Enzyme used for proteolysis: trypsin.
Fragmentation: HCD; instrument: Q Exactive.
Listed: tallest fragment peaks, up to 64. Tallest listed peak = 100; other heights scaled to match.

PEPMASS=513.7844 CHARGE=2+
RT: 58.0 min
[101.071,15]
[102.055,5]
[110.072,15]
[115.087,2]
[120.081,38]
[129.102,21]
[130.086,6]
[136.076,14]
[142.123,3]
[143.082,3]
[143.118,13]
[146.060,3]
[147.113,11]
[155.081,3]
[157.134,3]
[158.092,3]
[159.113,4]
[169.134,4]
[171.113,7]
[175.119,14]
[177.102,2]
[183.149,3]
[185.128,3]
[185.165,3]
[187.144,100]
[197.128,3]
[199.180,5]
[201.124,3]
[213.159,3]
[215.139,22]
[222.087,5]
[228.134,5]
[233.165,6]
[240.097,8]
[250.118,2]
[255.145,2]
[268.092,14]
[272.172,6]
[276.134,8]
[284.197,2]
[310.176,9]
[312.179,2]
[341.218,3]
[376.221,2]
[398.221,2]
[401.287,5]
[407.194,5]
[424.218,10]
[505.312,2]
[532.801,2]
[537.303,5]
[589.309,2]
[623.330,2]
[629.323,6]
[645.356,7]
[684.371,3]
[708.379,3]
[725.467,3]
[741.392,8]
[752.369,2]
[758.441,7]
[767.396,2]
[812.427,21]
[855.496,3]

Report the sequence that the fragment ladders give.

Precursor at m/z 513.7844 and 2+, hence neutral mass 1025.554 Da.

y series, C-terminal residue first, counted from water plus a proton (19.018):
y1 147.113: +128.095 = K
y2 310.176: +163.063 = Y
y3 424.218: +114.042 = N
y4 537.303: +113.085 = L/I
y5 684.371: +147.068 = F
y6 741.392: +57.021 = G
y7 812.427: +71.035 = A
Remainder from the last y ion to MH+: 214.13 = a mass that would fit L/I + T

Partial sequence: <214.13>AGFLNYK. Read L as L or I.

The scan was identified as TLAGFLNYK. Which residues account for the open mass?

TL accounts for the 214.13 gap (calc. 214.132).
Peptide mass: 1025.555 Da (calculated).

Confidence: 0.99
Peak labels:
120.081 Imm-F
129.102 y(1)-H2O
130.086 y(1)-NH3
136.076 Imm-Y
147.113 y(1)
157.134 LA-CO internal
185.128 LA internal
187.144 a(2)
197.128 b(2)-H2O
215.139 b(2)
228.134 LN internal
276.134 AGF internal
310.176 y(2)
407.194 y(3)-NH3
424.218 y(3)
537.303 y(4)
684.371 y(5)
741.392 y(6)
812.427 y(7)